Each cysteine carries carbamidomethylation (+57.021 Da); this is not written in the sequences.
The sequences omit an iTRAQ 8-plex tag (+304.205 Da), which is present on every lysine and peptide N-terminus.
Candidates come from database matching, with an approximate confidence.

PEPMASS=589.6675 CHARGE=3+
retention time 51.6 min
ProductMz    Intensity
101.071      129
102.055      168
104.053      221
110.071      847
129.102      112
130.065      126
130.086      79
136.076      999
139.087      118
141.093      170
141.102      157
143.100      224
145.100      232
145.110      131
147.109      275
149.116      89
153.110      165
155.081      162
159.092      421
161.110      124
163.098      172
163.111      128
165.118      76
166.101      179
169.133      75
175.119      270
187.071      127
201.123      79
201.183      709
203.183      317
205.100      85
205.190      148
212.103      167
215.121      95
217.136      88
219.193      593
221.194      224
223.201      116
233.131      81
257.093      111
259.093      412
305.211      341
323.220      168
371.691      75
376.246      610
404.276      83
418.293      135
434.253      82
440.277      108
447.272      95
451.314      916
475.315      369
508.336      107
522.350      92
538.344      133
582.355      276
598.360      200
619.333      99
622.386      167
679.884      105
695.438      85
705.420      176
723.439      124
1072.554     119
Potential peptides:
* AVFTYGELMK 0.99
Chemical formula: C68[13C]14H131N17[15N]2O21S | Calculated monoisotopic mass: 1765.9898 Da | Error: -5.2 ppm | Intensity explained: 32% | Bonds covered: 6 of 9 | Protein match: Uncharacterized protein (PCOR1329_LOCUS33872, A0ABN9SYR4) | Order not fixed by the main ion series: T4-E7
Ion assignments:
ion	m/z
imm E	102.055
imm M	104.053
imm Y	136.076
tag ion	305.211
b1	376.246
y1	451.314
b2	475.315
y2	582.355
b3	622.386
y3	695.438
b4-H2O	705.420
b7	1072.554

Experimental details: Sample organism: Prorocentrum donghaiense. The sample: material: cells; medium: K medium in filtered seawater (30 psu); itraq mix: 19, 22, 25 and 28 °C, two biological replicates each. Enzyme: trypsin. Measured on Q Exactive (HCD).